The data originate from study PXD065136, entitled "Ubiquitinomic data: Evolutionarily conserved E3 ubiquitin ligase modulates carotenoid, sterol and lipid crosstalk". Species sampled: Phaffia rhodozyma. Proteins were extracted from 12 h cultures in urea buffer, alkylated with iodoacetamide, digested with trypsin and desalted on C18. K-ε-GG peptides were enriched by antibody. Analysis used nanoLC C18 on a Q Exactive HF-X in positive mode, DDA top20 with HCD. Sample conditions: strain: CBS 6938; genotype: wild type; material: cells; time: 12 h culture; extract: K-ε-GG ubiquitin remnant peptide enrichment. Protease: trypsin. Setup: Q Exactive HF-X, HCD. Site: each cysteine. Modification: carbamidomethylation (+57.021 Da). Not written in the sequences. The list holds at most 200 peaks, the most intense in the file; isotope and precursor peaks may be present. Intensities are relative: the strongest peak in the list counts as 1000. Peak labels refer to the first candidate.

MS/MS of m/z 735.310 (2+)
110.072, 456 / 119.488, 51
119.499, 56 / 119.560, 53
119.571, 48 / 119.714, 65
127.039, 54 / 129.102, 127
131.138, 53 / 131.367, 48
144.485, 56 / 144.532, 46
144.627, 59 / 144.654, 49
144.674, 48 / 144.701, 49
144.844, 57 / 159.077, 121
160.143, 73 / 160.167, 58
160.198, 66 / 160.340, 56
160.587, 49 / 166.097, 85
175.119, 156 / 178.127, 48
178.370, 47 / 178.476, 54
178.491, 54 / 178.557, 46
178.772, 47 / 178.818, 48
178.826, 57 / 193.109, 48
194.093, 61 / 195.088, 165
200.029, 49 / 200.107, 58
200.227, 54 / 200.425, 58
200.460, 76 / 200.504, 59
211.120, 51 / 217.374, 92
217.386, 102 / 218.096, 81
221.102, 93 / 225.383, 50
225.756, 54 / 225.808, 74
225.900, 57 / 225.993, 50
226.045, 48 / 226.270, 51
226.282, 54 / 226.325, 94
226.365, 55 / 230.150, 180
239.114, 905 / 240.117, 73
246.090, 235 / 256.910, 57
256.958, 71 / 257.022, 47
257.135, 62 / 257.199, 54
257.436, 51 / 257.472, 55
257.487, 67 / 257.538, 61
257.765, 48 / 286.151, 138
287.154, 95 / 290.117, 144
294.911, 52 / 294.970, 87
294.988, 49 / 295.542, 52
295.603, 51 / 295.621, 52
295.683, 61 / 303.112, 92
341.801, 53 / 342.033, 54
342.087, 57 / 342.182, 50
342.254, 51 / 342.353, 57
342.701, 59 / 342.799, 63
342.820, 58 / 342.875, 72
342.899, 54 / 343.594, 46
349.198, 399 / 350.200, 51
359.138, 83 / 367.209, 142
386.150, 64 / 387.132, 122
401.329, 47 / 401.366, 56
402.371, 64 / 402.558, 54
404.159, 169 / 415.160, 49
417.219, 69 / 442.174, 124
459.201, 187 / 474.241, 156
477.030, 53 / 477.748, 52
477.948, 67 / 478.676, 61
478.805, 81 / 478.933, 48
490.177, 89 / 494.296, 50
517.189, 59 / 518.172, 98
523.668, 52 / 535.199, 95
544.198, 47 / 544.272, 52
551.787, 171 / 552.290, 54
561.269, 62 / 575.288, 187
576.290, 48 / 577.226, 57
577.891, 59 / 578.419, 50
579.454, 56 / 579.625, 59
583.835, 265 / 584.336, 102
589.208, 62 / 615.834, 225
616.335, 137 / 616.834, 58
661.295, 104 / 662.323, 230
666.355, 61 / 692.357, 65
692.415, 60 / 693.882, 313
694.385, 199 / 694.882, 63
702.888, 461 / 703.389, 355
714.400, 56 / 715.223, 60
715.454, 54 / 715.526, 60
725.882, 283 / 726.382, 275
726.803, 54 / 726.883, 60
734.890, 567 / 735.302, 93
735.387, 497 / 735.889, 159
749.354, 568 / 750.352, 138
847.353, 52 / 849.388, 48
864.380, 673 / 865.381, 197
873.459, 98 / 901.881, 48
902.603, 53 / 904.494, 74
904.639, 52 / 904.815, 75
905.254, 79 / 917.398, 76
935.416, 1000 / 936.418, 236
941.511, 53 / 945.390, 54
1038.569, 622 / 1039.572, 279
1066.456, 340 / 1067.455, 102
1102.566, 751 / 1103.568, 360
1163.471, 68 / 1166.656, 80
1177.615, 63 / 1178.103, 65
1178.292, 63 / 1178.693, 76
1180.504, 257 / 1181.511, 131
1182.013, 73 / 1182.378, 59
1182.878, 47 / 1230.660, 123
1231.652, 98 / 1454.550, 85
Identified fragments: 159.077 -> b2 | 175.119 -> y1 | 286.151 -> y2-17 | 290.117 -> b3 | 303.112 -> int. GMN | 386.150 -> b4-18 | 387.132 -> b4-17 | 404.159 -> b4 | 417.219 -> y3 | 474.241 -> y4 | 517.189 -> b5-18 | 518.172 -> b5-17 | 535.199 -> b5 | 575.288 -> y5 | 576.290 -> y5 M+1 | 589.208 -> b6-17 | 662.323 -> y6 | 749.354 -> y7 | 750.352 -> y7 M+1 | 847.353 -> y8-17 | 864.380 -> y8 | 865.381 -> y8 M+1 | 917.398 -> y9-18 | 935.416 -> y9 | 936.418 -> y9 M+1 | 1066.456 -> y10 | 1067.455 -> y10 M+1 | 1163.471 -> y11-17 | 1180.504 -> y11 | 1181.511 -> y11 M+1
Best match: TGMNMADSSTGNQR
ID confidence: 99%
Formula: C54H92N20O24S2; Calculated mass: 1468.6035 Da; Share of listed intensity explained: 25%; Backbone bonds with an ion: 11 of 13; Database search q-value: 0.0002; From protein: Pleckstrin homology-like domain (A0A0F7SQN6); Protein positions: 271-284; Organism: Phaffia rhodozyma; Observed mass: 1468.605 Da; Residues the ladder does not order: T1-G2, N12-Q13